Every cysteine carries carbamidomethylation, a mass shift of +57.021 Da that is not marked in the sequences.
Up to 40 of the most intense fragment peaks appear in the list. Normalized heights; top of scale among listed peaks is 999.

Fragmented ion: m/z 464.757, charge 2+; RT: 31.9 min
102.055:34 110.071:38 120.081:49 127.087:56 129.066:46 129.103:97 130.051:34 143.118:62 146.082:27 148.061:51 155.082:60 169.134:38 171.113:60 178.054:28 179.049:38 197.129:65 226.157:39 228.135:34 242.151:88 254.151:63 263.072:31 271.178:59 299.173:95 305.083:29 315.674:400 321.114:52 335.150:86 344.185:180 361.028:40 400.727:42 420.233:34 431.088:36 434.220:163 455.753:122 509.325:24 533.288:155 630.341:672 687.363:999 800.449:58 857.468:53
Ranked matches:
1. AGLGPVVRC [firm]
Matched intensity: 85%; Backbone bonds with an ion: 8 of 8; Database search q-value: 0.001; Protein's organism: Homo sapiens
Peak labels: 127.087 = int GP-28, 129.066 = b2, 143.118 = int GL-28, 155.082 = int GP, 169.134 = int PV-28, 171.113 = int GL, 179.049 = y1, 197.129 = int PV, 228.135 = int GLG, 242.151 = b3, 254.151 = int GPV, 271.178 = a4, 299.173 = b4, 315.674 = y5^2+, 335.150 = y2, 344.185 = y6^2+, 400.727 = y7^2+, 434.220 = y3, 455.753 = parent-18^2+, 533.288 = y4, 630.341 = y5, 687.363 = y6, 800.449 = y7, 857.468 = y8

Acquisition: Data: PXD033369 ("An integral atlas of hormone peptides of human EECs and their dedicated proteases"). Material from Homo sapiens was analysed. Sample details: genotype: wild type. No enzymatic digestion preceded the measurement of these peptides. These spectra were measured on Orbitrap Exploris 480.